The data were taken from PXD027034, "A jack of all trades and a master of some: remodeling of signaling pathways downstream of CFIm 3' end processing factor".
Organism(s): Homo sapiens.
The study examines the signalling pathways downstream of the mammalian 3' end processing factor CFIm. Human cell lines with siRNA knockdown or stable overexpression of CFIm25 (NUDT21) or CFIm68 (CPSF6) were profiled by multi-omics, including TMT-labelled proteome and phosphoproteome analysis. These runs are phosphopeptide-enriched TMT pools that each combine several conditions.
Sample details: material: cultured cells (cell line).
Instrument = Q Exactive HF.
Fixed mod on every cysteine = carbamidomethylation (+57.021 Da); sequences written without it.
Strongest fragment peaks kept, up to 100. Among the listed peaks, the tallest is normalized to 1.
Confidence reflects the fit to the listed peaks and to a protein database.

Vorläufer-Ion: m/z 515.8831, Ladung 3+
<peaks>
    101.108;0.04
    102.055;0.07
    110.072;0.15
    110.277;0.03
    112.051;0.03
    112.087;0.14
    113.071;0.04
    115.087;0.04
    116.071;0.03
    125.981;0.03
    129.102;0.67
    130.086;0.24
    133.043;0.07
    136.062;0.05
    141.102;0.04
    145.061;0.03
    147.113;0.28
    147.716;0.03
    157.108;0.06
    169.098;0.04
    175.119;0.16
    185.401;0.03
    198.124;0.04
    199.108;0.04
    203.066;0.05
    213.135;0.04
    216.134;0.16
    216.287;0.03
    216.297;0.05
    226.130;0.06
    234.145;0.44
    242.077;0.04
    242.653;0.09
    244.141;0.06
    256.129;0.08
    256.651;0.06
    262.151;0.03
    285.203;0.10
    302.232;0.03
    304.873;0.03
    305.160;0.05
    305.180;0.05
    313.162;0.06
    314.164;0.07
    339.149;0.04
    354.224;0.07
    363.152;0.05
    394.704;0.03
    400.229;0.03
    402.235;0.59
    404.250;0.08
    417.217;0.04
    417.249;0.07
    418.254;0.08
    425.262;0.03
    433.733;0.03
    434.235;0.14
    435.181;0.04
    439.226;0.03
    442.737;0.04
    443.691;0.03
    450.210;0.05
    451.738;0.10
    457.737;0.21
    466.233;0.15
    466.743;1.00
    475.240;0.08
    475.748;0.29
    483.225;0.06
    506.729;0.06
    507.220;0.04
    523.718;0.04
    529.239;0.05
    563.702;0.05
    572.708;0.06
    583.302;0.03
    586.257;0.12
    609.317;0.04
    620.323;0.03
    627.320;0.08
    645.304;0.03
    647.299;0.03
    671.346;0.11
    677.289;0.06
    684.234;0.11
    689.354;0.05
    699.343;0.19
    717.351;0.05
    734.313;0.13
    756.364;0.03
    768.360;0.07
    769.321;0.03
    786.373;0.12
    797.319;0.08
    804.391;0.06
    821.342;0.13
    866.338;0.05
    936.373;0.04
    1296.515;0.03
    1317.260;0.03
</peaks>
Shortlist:
#1 RKS[+79.9663]ASDSGCDPASK: 90%
#2 RKSAS[+79.9663]DSGCDPASK: 5%
These differ only in where the modification sits.
Modified residues: phosphorylation on S3; Formula: C56H97N20O27PS; Theoretical neutral mass: 1544.6290 Da; Taxon: Homo sapiens
Fragment assignments under the best match:
ion	m/z
y1-H2O	129.102
y4	402.235
y2	234.145
y1	147.113
y1-NH3	130.086
y2-H2O	216.134
immonium R-NH3	112.087
y8	821.342
y7	734.313
b2	285.203
b6-H3PO4	627.320
PAS internal	256.129
immonium C(cam)	133.043
b3-H3PO4	354.224
b6-H3PO4^2	314.164
b5-H3PO4^2	256.651
precursor-H3PO4^3	483.225
y6	677.289
b10^2	572.708
y3	305.180
b6^2	363.152
b10-H2O^2	563.702
y6^2	339.149
b10-H3PO4^2	523.718
y9	936.373
immonium K	101.108
b4-H3PO4^2	213.135
b8^2	435.181
b4-H3PO4	425.262